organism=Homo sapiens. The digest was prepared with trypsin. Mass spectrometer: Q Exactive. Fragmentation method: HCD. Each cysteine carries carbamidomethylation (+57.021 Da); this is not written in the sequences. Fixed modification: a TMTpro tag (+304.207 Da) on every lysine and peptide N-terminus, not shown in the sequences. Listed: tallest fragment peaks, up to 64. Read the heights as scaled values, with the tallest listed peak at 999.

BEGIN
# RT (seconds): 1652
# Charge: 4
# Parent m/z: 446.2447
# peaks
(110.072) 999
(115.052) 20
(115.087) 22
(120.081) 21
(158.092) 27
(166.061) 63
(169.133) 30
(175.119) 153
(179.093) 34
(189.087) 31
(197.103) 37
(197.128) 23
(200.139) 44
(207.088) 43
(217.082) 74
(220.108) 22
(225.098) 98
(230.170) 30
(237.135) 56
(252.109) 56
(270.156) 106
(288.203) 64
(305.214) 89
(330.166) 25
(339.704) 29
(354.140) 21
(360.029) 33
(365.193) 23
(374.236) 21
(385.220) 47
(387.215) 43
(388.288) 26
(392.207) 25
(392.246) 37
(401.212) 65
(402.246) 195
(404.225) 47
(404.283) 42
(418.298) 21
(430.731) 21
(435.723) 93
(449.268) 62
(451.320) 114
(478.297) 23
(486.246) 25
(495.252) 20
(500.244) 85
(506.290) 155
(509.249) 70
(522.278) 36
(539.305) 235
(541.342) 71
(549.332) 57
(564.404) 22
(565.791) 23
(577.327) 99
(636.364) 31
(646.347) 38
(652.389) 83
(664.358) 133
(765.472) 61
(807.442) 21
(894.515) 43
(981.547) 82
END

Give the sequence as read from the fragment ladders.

A precursor at m/z 446.2447 with charge 4+ means a neutral mass of 1780.950 Da.

y ions: C-terminus first, starting mass water plus a proton (19.018):
y1 175.119: +156.101 = R
y2 288.203: +113.084 = L/I
y3 402.246: +114.043 = N
y4 539.305: +137.059 = H
y5 652.389: +113.084 = L/I
y6 765.472: +113.083 = L/I
y7 894.515: +129.043 = E
y8 981.547: +87.032 = S
The gap from the last y ion to the whole peptide (MH+) is 800.41, which corresponds to a stretch of undetermined residues

Reading the b ions from the N-terminus, with a proton (1.007) as the start:
b1 392.246: +391.239 = S with the terminal +304.21
b2 449.268: +57.022 = G
b3 506.290: +57.022 = G
b4 577.327: +71.037 = A
b5 664.358: +87.031 = S

Joining the ladders at b 664.358 and y 981.547: 137.06 = H

The peptide assignment is SGGASHSELIHNLR, for which the calculated mass is 1780.950 Da. Telling L from I takes more than these masses.

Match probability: 0.99
Matched peaks:
- 175.119: y1
- 288.203: y2
- 402.246: y3
- 539.305: y4
- 270.156: y4(2+)
- 652.389: y5
- 765.472: y6
- 894.515: y7
- 981.547: y8
- 392.246: b1
- 449.268: b2
- 506.290: b3
- 577.327: b4
- 664.358: b5
- 401.212: b6(2+)
- 509.249: b8(2+)
- 565.791: b9(2+)
- 158.092: y1-NH3
- 385.220: y3-NH3
- 522.278: y4-NH3
- 646.347: b5-H2O
- 392.207: b6-H2O(2+)
- 435.723: b7-H2O(2+)
- 500.244: b8-H2O(2+)
- 478.297: a3
- 549.332: a4
- 636.364: a5
- 189.087: int. SE-CO
- 197.103: int. SH-CO
- 207.088: int. SH-H2O
- 217.082: int. SE
- 225.098: int. SH
- 252.109: int. HN
- 330.166: int. SEL
- 354.140: int. HSE
- 365.193: int. IHN
- 110.072: H immonium
- 305.214: cleaved tag